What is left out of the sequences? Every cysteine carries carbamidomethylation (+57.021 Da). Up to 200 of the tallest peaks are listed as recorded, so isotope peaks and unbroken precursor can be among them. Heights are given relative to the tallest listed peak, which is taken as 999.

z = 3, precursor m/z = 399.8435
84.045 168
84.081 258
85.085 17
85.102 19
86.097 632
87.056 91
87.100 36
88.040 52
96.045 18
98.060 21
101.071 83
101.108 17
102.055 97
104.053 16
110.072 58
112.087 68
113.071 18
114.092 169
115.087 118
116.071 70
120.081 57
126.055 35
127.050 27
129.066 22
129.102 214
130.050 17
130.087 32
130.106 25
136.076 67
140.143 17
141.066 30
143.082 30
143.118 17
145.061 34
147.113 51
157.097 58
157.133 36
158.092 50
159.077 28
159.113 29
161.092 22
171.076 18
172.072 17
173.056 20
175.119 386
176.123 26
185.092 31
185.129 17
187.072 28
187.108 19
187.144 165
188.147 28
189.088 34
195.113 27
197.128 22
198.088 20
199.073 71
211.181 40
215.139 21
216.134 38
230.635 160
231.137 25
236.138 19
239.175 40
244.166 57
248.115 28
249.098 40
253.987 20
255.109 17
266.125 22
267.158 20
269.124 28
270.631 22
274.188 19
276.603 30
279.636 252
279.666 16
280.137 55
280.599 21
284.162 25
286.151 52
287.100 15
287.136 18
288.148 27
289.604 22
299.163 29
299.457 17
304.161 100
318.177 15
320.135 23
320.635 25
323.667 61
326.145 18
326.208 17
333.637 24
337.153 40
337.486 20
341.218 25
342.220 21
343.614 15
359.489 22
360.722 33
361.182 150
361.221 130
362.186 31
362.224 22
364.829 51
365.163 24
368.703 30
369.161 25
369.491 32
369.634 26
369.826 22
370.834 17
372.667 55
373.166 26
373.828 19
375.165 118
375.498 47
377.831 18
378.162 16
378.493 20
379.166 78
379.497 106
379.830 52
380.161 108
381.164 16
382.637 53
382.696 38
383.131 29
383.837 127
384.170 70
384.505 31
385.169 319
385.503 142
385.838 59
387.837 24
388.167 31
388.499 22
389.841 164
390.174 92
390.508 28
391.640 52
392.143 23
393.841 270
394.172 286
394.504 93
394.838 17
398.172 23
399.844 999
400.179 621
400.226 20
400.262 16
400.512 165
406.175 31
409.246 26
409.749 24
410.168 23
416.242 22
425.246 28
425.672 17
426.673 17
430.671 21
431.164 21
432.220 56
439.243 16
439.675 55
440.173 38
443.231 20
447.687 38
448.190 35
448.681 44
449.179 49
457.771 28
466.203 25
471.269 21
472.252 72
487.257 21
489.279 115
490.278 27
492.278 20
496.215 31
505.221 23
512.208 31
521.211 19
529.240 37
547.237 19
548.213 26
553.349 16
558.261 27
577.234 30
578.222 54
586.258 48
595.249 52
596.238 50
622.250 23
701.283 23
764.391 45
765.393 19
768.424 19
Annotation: 84.045 immonium E-H2O; 86.097 immonium L/I; 87.100 immonium L/I isotope; 88.040 immonium D; 102.055 immonium E; 112.087 immonium R-NH3; 158.092 y1-NH3; 161.092 a2; 171.076 b2-H2O; 175.119 y1; 176.123 y1 isotope; 189.088 b2; 230.635 y3^2; 231.137 y3^2 isotope; 279.636 y4-NH3^2; 280.137 y4-NH3^2 isotope; 284.162 b3-H2O; 286.151 y2-H2O; 287.136 y2-NH3; 288.148 y4^2; 299.457 y7^3; 304.161 y2; 323.667 y5^2; 337.153 y8^3; 337.486 y8^3 isotope; 370.834 y9^3; 391.640 y6-NH3^2; 392.143 y6-NH3^2 isotope; 393.841 prec-H2O^3; 394.172 prec-NH3^3; 394.504 prec-NH3^3 isotope; 394.838 prec-NH3^3 2nd isotope; 399.844 prec^3; 400.179 prec^3 isotope; 400.512 prec^3 2nd isotope; 439.675 y7-H2O^2; 440.173 y7-H2O^2 isotope; 447.687 b8^2; 448.190 b8^2 isotope; 448.681 y7^2; 449.179 y7^2 isotope; 496.215 y8-H2O^2; 505.221 y8^2; 512.208 b9^2; 547.237 y9-NH3^2; 558.261 y4-NH3
Candidate peptides: {"STLPDADRER + a calcium ion in place of two protons (+37.947 Da) (site open)": 0.90}
Protein: Alpha-actinin-4 (Actn4, P57780)

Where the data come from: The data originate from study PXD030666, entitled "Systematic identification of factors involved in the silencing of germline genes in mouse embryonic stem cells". Species of origin: Mus musculus. Lysis in Tris/NaCl/Triton buffer with sonication; anti-USP7 immunoprecipitation on Protein A/G magnetic beads; SDS elution; trypsin digestion; nanoLC-MS/MS on EASY-nLC 1000 coupled to a Q Exactive Plus. Conditions of this sample: material: embryonic stem cells; genotype: Usp7 knockout; treatment: anti-USP7 immunoprecipitation; extract: USP7 immunoprecipitate. Digestion protease: trypsin. Source instrument: Q Exactive Plus.